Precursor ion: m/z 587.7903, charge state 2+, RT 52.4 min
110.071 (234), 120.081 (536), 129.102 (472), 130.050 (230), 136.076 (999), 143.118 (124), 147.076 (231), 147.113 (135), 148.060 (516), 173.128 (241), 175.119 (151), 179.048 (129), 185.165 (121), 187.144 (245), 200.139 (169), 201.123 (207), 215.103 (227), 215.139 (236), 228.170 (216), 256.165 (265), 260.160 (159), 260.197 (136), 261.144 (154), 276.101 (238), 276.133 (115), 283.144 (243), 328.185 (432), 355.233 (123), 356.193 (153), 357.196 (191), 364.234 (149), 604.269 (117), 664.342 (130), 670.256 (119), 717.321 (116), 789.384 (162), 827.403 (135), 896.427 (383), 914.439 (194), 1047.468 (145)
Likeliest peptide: IIHQDGYSLE, probability 99%
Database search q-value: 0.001 | Source protein: Guanine nucleotide-binding protein G(t) subunit alpha-1 (GNAT1, P04695) | Residues: 51-60 | Taxon: Bos taurus | Termini: one end was not made by the enzyme
Fragment assignments: imm Y 136.076 | y1 148.060 | b8-H2O 896.427 | imm H 110.071 | y1-H2O 130.050 | b8 914.439 | y2 261.144 | b3 364.234 | b7 827.403 | b6 664.342

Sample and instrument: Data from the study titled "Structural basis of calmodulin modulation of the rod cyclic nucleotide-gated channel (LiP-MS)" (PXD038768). The sample material stems from Bos taurus. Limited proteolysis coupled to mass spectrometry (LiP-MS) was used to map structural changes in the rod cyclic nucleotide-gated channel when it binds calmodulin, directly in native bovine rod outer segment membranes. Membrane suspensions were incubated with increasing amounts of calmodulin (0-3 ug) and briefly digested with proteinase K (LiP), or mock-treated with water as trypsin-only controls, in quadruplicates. The digesting enzyme was trypsin. The fragmentation method was HCD, and the measurements were made on Orbitrap Exploris 480.